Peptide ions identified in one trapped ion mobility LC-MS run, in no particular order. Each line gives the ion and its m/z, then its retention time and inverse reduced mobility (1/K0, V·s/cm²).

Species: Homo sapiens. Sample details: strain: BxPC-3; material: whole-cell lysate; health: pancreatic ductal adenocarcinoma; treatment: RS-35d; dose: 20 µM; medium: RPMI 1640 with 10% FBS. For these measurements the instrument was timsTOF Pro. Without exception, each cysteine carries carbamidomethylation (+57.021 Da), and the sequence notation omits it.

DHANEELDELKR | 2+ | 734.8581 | 19.4 min | 0.984
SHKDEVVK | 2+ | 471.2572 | 5.0 min | 0.797
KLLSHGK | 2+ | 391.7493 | 5.2 min | 0.761
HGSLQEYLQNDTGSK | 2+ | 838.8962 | 25.1 min | 1.045
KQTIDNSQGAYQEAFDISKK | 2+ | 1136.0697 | 26.6 min | 1.209
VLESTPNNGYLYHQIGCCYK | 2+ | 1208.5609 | 31.5 min | 1.251
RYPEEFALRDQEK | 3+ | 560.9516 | 22.4 min | 0.860
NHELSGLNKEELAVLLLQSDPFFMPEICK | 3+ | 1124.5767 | 58.1 min | 1.261
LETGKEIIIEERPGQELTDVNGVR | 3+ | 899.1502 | 33.4 min | 1.003
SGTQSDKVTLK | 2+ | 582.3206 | 12.6 min | 0.901
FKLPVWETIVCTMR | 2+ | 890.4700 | 49.8 min | 1.123
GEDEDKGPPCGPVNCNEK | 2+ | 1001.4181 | 12.6 min | 1.100
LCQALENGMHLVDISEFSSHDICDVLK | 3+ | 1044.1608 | 49.8 min | 1.224
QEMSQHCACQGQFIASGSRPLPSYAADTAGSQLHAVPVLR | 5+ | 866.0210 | 36.9 min | 1.108
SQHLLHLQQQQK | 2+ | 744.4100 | 14.5 min | 1.031
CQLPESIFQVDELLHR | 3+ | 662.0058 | 48.4 min | 0.917
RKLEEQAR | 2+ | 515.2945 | 6.7 min | 0.855
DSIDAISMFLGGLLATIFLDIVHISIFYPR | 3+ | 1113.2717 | 59.0 min | 1.110
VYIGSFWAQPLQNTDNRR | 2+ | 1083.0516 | 40.4 min | 1.228
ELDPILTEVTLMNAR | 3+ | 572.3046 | 47.0 min | 0.873
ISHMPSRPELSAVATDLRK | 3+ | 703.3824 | 27.1 min | 1.005
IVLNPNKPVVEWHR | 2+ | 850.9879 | 28.9 min | 1.101
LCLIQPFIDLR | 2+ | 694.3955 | 52.2 min | 1.029
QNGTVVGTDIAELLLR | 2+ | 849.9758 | 53.6 min | 1.122
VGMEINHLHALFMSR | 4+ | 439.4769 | 36.7 min | 0.817
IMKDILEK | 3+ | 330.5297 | 21.9 min | 0.710
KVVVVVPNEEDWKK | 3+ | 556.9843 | 26.3 min | 0.853
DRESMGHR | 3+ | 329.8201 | 5.6 min | 0.664
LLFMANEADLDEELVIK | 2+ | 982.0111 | 58.7 min | 1.202
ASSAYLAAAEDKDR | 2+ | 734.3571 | 19.7 min | 1.045
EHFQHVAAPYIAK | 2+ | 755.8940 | 22.0 min | 1.027
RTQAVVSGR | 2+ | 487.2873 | 7.2 min | 0.824
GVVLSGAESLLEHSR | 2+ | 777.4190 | 36.5 min | 1.104
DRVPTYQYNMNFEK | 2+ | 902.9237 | 30.5 min | 1.076
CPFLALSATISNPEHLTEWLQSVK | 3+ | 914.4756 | 57.7 min | 1.123
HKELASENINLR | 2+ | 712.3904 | 18.3 min | 0.990
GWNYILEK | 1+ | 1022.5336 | 34.3 min | 1.221
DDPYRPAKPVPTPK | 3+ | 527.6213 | 18.6 min | 0.893
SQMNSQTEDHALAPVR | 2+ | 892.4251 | 20.1 min | 1.152
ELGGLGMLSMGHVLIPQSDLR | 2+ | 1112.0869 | 49.6 min | 1.349
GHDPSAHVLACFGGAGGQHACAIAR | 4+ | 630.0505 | 26.2 min | 0.929
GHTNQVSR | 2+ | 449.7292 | 4.9 min | 0.785
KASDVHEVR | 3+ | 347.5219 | 6.8 min | 0.733
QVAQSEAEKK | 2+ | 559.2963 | 7.0 min | 0.881
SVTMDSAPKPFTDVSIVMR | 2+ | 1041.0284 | 40.7 min | 1.229
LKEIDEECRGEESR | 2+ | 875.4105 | 14.6 min | 1.061